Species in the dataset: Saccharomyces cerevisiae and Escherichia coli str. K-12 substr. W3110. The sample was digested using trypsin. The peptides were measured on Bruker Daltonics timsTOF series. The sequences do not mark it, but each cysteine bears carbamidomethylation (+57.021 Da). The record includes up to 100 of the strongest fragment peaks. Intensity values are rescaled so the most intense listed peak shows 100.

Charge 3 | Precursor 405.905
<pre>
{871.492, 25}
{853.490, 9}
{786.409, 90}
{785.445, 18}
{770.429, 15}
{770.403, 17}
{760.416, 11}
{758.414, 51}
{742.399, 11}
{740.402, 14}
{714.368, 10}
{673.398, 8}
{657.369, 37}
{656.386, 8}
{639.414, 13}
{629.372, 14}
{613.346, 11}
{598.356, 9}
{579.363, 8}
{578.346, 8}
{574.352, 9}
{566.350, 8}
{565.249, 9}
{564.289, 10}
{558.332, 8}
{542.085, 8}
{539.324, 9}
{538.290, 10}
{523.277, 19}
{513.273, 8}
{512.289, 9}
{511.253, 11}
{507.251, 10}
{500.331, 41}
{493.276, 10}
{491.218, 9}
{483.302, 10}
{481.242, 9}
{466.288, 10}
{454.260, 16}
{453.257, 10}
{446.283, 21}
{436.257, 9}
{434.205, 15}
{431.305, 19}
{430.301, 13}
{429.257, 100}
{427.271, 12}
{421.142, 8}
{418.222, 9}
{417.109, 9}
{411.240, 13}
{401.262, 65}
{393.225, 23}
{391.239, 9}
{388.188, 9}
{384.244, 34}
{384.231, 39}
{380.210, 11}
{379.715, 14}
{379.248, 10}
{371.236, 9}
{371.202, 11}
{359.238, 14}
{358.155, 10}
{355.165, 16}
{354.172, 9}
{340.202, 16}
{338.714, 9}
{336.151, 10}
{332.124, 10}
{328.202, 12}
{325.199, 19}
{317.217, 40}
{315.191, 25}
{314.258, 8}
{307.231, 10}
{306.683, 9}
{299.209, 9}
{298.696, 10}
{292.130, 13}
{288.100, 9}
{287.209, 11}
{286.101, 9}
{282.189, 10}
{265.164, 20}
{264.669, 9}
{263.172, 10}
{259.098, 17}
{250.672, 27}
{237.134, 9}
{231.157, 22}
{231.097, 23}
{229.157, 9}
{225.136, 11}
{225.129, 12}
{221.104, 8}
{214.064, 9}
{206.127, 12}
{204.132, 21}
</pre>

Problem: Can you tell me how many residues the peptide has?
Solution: The peptide has 11 residues.

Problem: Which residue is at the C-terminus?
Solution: K, that is, lysine.

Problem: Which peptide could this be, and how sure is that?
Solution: RGKSVEEILGK, 0.99

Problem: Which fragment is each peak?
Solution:
y2+: 204.132
b4-H2O++: 206.127
b5++: 264.669
y3-H2O+: 299.209
y3+: 317.217
b3-NH3+: 325.199
a4+: 401.262
b4-H2O+: 411.240
b4+: 429.257
y4+: 430.301
y9-NH3++: 493.276
a6+: 629.372
b6+: 657.369
a7+: 758.414
y7-NH3+: 770.429
b7+: 786.409

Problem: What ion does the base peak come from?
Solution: The identity of the m/z 429.257 peak is b4+: the first 4 residues (RGKS), charge 1+.

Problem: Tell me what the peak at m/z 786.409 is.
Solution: The identity of the m/z 786.409 peak is b7+: the first 7 residues (RGKSVEE), charge 1+.

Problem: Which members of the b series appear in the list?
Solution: b4, b5, b6 and b7.

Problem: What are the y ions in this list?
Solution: y2, y3 and y4.